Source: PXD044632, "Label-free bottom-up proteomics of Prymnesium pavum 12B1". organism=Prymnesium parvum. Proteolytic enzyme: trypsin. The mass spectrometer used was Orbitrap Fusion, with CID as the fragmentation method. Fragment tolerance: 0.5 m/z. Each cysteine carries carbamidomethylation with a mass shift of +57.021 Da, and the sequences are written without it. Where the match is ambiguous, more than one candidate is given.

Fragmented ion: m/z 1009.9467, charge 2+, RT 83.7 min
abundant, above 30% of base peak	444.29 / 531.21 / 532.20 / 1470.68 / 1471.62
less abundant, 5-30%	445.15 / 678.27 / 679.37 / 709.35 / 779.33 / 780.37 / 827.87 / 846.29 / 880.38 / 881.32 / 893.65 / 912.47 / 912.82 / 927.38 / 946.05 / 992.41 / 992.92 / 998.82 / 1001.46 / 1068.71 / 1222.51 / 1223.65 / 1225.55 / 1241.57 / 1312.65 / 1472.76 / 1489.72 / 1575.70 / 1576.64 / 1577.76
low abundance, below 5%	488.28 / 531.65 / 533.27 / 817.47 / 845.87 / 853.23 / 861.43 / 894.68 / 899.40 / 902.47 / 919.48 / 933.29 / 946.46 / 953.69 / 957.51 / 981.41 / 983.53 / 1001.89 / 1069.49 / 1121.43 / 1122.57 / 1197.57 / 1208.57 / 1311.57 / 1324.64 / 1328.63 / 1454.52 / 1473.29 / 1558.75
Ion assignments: y_4 444.29, y_5 531.21, y_6 678.27, y_7 779.33, y_8 880.38, y_9 981.41, y_12 1311.57, b_5 488.28, b_15 1575.70, b_9-H2O 933.29, b_11-H2O 1121.43, b_12-H2O 1222.51, b_13-NH3 1324.64, b_14-H2O 1470.68, b_14-NH3 1471.62, b_15-NH3 1558.75, y_4 13C 445.15, y_6 13C 679.37, y_7 13C 780.37, b_14-NH3 13C 1472.76
Plausible peptides:
1) [Acetyl]-SSIGTGYDQSTTTFSPDGR	0.99
Modifications: acetylation on the N-terminus
Theoretical neutral mass: 2017.8865 Da
Precursor error: -3.8 ppm
Matched intensity: 52%
Protein match: Proteasome subunit alpha type (AB1Y20_018572, A0AB34JSD9)
Residues: 2-20
Organism: Prymnesium parvum
Residues the ladder does not order: S1-T5, G6-Y7, D8-S10, P16-R19